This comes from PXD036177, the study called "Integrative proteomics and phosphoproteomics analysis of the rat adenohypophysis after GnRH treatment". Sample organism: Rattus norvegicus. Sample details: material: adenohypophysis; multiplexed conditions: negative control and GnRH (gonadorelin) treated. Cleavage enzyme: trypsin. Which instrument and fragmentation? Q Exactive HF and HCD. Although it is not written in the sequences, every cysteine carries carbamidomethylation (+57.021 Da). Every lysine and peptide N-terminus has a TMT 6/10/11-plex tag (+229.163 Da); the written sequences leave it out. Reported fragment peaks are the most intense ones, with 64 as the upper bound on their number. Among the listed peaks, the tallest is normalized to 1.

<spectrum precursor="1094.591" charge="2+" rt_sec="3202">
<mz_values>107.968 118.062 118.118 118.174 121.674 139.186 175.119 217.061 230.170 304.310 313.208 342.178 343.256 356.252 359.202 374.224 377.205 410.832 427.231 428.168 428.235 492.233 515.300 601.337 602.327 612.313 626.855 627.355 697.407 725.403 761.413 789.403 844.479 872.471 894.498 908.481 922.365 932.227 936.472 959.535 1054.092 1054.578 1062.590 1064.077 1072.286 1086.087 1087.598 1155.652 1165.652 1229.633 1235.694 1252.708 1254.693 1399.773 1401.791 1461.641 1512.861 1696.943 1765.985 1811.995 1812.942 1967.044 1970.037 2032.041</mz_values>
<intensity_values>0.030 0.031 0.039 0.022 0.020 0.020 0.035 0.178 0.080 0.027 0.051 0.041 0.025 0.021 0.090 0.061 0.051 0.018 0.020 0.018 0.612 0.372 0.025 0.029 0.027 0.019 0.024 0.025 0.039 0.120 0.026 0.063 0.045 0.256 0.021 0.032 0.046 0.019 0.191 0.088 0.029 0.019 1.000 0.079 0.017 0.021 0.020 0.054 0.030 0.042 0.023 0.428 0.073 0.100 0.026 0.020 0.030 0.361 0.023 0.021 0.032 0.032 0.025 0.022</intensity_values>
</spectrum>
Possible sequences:
#1 M[Oxidation]DPSLFPPVPLFSGVPSR, 99%
PTMs: oxidation on M1; Explained intensity: 77%; Cleavages seen: 11 of 17; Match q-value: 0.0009; Precursor neutral mass: 2187.167 Da
Peak labels: 175.12 -> y1 | 230.17 -> tag ion | 342.18 -> y3-NH3 | 359.20 -> y3 | 377.21 -> b1 | 428.24 -> b2-CH4SO | 492.23 -> b2 | 515.30 -> y5 | 601.34 -> PLFSGV internal | 602.33 -> y6 | 626.86 -> y12^2+ | 627.36 -> y12^2+ isotope | 725.40 -> b5-CH4SO | 789.40 -> b5 | 872.47 -> b6-CH4SO | 908.48 -> a6 | 936.47 -> b6 | 959.54 -> y9 | 1062.59 -> p-CH4SO^2+ | 1155.65 -> y11 | 1165.65 -> b9-CH4SO | 1229.63 -> b9 | 1252.71 -> y12 | 1399.77 -> y13 | 1512.86 -> y14 | 1696.94 -> y16 | 1765.99 -> b15-CH4SO